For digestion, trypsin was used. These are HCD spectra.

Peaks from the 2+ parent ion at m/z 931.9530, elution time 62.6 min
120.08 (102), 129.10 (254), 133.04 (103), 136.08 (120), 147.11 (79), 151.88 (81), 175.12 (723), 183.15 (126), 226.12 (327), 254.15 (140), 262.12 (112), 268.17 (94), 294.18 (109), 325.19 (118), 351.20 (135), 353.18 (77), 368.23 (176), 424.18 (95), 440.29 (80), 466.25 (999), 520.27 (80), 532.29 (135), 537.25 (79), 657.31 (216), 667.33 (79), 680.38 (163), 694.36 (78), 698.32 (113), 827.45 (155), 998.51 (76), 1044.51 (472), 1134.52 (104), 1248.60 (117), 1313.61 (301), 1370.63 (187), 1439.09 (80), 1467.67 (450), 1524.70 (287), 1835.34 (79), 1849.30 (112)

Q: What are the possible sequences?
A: AGPLGPGPGDGC[Carbamidomethyl]FTLPGHR
How sure: near certain, 99%

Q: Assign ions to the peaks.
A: immonium F at 120.08, immonium C(cam) at 133.04, y1 at 175.12, b3 at 226.12, int. GPL at 268.17, int. GPLG at 325.19, int. PGPGD at 424.18, y4 at 466.25, b7-H2O at 532.29, y12++ at 657.31, y6 at 680.38, y7 at 827.45, y9 at 1044.51, y12 at 1313.61, y13 at 1370.63, y15 at 1524.70

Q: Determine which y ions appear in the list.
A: y1, y4, y6, y7, y9, y12, y13 and y15.

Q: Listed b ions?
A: b3.

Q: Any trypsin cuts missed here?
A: Missed cleavages: none.

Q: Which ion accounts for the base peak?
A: mz=466.25; ion=y4; description=the last 4 residues (PGHR), charge 1+